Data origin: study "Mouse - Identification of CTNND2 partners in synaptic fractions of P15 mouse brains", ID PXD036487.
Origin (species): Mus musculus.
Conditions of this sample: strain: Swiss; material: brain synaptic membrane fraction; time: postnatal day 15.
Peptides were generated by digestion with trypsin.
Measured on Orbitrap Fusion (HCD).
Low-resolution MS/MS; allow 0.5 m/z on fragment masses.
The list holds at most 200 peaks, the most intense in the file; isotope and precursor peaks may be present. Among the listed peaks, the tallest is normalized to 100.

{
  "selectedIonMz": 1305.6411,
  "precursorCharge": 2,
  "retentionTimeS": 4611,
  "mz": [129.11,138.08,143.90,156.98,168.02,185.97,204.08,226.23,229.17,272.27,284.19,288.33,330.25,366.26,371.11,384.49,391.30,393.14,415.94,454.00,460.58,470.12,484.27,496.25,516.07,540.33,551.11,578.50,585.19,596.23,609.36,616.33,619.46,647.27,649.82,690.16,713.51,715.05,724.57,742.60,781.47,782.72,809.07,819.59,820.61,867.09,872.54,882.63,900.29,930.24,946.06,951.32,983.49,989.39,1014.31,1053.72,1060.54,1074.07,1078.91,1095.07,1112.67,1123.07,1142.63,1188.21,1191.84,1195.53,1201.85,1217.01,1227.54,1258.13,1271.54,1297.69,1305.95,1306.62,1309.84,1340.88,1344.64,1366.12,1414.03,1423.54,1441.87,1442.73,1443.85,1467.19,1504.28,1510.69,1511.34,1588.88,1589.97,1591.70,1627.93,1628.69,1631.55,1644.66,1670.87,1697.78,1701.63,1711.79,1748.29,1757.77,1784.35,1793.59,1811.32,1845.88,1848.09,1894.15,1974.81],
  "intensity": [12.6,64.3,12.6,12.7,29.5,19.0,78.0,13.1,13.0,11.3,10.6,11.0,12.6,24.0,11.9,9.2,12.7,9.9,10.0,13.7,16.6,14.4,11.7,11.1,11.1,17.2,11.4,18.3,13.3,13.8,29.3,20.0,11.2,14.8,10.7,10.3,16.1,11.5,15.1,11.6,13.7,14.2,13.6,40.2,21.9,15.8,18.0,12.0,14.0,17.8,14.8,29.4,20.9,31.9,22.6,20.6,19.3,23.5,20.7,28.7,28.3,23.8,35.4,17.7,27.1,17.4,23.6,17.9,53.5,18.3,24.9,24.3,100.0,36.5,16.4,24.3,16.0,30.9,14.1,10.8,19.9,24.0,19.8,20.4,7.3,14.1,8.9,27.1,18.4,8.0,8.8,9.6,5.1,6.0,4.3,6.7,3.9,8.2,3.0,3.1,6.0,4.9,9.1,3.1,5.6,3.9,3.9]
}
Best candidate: YTLSGDGAGTVFTIDETTGDIHAIR
ID confidence: firm, 99%
Mods: none
Chemical formula: C113H176N30O41
Precursor mass error: +2.6 ppm
Share of listed intensity explained: 16%
Cleavages seen: 13 of 24
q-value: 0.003
Fragment matches: 1227.54 y11; 609.36 y5; 1112.67 y10; 1588.88 y14; 1340.88 y12; 983.49 y9; 1441.87 y13; 1589.97 y14 iso1; 724.57 y6; 781.47 y7; 882.63 y8; 619.46 b6-H2O; 496.25 y4; 288.33 y2; 1627.93 b16; 1670.87 y15-NH3; 1845.88 y17